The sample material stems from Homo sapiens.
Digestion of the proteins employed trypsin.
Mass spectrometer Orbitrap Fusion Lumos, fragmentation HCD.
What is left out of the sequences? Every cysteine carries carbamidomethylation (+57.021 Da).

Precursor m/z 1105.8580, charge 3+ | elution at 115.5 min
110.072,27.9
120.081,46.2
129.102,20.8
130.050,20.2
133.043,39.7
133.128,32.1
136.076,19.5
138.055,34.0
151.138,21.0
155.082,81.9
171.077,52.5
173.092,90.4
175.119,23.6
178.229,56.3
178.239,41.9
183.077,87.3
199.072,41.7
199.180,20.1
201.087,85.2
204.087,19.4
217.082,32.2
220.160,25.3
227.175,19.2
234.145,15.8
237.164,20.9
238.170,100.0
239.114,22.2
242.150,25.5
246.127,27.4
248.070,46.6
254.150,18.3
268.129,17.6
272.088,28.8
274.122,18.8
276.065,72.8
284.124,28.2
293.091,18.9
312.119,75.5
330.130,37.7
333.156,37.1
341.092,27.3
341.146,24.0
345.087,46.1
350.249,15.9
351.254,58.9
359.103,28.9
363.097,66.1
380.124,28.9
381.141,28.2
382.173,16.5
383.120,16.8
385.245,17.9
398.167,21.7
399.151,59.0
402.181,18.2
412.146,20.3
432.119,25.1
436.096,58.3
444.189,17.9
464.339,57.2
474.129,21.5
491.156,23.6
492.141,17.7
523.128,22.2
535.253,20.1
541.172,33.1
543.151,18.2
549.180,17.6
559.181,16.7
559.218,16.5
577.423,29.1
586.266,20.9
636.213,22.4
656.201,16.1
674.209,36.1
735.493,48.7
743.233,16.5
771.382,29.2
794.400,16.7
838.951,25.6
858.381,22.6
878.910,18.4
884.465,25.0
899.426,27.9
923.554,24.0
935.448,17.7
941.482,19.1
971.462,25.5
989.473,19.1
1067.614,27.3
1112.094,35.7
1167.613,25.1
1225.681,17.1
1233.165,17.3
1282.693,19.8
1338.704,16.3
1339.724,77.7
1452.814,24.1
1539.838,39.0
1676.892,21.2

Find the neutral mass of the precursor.
Evaluating 3 × (m/z − 1.00728) gives 3314.552 Da.

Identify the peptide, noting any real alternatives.
EAESCDCLQGFQLTHSLGGGTGSGMGTLLISK[Label:2H(4)]
Confidence in the match: 0.99

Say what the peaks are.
{"110.072": "imm H", "120.081": "imm F", "133.043": "imm C(cam)", "133.128": "y1-H2O", "151.138": "y1", "173.092": "a2", "183.077": "b2-H2O", "201.087": "b2", "220.160": "y2-H2O", "238.170": "y2", "312.119": "b3-H2O", "330.130": "b3", "333.156": "int(QGF)", "345.087": "int(SCD-H2O)", "351.254": "y3", "363.097": "int(SCD)", "385.245": "int(GTLL)", "399.151": "b4-H2O", "402.181": "int(CLQ)", "436.096": "int(CDC)", "464.339": "y4", "492.141": "int(ESCD)", "523.128": "int(SCDC)", "549.180": "int(CDCL)", "559.181": "b5-H2O", "577.423": "y5", "674.209": "b6-H2O", "735.493": "y7", "838.951": "y18++", "923.554": "y9", "1067.614": "y11", "1112.094": "y23++", "1167.613": "y24-NH3++", "1225.681": "y13", "1282.693": "y14", "1339.724": "y15", "1452.814": "y16", "1539.838": "y17", "1676.892": "y18"}

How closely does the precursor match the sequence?
Error in ppm: +0.1 (calculated m/z 1105.8579).

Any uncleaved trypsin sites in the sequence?
No missed sites.